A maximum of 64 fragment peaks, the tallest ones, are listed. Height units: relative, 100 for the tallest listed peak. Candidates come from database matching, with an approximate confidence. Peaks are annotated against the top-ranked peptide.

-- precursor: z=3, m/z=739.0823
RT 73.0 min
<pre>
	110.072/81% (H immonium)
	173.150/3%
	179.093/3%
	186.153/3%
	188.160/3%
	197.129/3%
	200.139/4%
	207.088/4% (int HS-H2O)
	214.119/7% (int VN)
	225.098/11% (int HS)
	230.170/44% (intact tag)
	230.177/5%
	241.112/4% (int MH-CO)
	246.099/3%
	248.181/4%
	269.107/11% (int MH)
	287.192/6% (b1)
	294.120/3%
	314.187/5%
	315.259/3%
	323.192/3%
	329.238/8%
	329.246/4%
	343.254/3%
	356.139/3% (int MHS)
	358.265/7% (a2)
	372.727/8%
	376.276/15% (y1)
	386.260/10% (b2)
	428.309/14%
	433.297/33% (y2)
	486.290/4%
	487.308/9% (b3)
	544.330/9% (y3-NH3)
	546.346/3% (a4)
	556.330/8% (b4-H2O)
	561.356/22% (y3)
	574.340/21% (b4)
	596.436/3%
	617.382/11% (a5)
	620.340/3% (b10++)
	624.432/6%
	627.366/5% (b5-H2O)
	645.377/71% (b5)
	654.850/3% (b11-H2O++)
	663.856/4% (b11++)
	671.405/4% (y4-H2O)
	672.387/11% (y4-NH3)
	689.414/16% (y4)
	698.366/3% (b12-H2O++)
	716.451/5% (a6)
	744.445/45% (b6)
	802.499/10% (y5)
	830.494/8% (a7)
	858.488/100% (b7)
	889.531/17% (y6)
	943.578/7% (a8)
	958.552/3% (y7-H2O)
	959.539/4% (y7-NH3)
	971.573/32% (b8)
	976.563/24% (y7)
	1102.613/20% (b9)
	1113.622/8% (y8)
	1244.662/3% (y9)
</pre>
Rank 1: [+229.1629]-GVTSAVNIMHSSLQQGK[+229.1629]
P(correct): 99%
Modified residues: a TMT 6/10/11-plex tag on the N-terminus and a TMT 6/10/11-plex tag on K17
Monoisotopic mass: 2214.2196 Da
Intensity explained: 88%
Backbone bonds with an ion: 16 of 16
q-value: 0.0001
Protein: Conserved oligomeric Golgi complex subunit 4 (COG4, Q9H9E3)
Protein positions: 512-528
Species: Homo sapiens

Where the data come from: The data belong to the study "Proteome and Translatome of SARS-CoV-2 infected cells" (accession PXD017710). Material from Homo sapiens was analysed. Experimental condition: run type: fraction series; material: cells; fraction: 8. The peptides result from digestion with trypsin. Spectra were acquired by HCD fragmentation; the instrument was Q Exactive HF.